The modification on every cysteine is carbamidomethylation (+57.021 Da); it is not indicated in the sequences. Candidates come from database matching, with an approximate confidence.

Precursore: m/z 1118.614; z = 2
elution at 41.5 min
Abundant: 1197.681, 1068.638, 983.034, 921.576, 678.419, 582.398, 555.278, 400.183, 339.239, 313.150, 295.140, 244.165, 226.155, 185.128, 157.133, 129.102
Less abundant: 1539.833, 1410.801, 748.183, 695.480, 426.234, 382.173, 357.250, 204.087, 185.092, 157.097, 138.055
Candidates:
1. ALSPSQLENVEFPELPKLPK | near certain, 99%
Theoretical neutral mass: 2235.2151 Da
Explained intensity: 92%
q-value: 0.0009
Observed mass: 2235.213 Da
Annotated peaks: y2 (244.165), y3 (357.250), y5 (582.398), y6 (695.480), y8 (921.576), y9 (1068.638), y10 (1197.681), y12 (1410.801), y13 (1539.833), y17++ (983.034), b2 (185.128), y1-H2O (129.102), y2-H2O (226.155), y3-H2O (339.239), a2 (157.133), int(SP-CO) (157.097), int(SP) (185.092), int(PSQ-H2O) (295.140), int(PSQ) (313.150), int(SPSQ) (400.183), int(PSQL) (426.234), int(PSQLE) (555.278), int(PELPKL) (678.419)

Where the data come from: The sample was taken from Macrostomum lignano. The sample: strain: DV1; material: adhesive footprints. Protein digestion was performed with trypsin. Fragmentation was carried out by HCD, with Q Exactive as the instrument.